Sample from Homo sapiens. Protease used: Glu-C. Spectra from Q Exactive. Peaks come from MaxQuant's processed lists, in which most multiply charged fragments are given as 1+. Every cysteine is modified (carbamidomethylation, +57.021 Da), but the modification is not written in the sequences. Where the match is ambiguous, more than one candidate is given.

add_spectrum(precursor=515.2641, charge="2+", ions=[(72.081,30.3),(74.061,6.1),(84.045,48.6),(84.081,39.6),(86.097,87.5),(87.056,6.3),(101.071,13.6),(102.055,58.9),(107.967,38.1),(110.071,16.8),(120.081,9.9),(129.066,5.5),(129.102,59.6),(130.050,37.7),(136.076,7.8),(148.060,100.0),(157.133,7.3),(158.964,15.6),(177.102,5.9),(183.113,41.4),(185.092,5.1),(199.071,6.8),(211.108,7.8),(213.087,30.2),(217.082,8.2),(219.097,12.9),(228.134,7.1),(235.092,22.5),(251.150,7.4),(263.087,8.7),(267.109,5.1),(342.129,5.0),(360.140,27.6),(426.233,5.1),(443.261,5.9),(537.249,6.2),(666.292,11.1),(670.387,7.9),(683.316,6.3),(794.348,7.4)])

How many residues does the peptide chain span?
9 residues long.

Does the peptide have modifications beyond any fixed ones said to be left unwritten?
No modifications to list.

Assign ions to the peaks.
ion	m/z
y1 +E	148.060
y2 +D	263.087
y3 +P	360.140
b2 +LN	228.134
b4 +KS	443.261
b6 +IN	670.387
y1-18	130.050
y3-18	342.129
b2-17	211.108
b4-17	426.233
immonium E-18	84.045
immonium K-17	84.081
immonium L/I	86.097
immonium N	87.056
immonium E	102.055

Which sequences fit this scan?
LNKSINPDE (prob. 99%)

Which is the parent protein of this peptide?
Heat shock-related 70 kDa protein 2 (HSPA2, P54652), residues 362 to 370; it is shared, with other genes numbering 4.

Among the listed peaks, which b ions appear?
b2, b4 and b6.

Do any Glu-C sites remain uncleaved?
None.